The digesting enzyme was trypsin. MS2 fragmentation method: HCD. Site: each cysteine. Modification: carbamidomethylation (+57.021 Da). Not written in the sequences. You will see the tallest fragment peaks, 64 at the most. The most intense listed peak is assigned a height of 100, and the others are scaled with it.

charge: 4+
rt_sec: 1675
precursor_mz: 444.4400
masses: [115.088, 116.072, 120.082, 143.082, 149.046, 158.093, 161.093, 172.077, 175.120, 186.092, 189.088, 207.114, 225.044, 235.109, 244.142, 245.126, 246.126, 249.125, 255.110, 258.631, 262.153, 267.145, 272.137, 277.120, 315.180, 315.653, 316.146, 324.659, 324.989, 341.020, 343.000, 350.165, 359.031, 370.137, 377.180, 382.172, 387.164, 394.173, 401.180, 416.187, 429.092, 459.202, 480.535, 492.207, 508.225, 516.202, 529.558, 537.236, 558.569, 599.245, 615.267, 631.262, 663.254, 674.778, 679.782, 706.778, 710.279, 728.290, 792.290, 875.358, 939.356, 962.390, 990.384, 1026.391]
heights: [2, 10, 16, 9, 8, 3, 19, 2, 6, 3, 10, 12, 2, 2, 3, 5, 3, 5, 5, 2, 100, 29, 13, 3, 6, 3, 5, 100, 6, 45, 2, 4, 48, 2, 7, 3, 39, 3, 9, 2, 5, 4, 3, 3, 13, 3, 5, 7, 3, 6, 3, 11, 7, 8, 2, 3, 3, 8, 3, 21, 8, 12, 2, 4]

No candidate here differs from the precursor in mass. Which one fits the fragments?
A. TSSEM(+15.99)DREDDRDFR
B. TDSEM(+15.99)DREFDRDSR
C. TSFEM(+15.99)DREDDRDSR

The answer is C.

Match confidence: near certain, 99%
Annotation:
| m/z | ion |
|---|---|
| 120.082 | imm. F |
| 158.093 | y1-NH3 |
| 161.093 | a2 |
| 175.120 | y1 |
| 189.088 | b2 |
| 207.114 | internal SF-CO |
| 235.109 | internal SF |
| 244.142 | y2-H2O |
| 245.126 | y2-NH3 |
| 249.125 | internal FE-CO |
| 258.631 | y4-NH3^2+ |
| 262.153 | y2 |
| 267.145 | y4^2+ |
| 272.137 | internal DR |
| 277.120 | internal FE |
| 315.653 | y5-H2O^2+ |
| 316.146 | y5-NH3^2+ |
| 324.659 | y5^2+ |
| 350.165 | y8^3+ |
| 377.180 | y3 |
| 382.172 | y6^2+ |
| 387.164 | internal DDR |
| 401.180 | internal DRE |
| 480.535 | y11^3+ |
| 529.558 | y12^3+ |
| 558.569 | y13^3+ |
| 875.358 | y7-NH3 |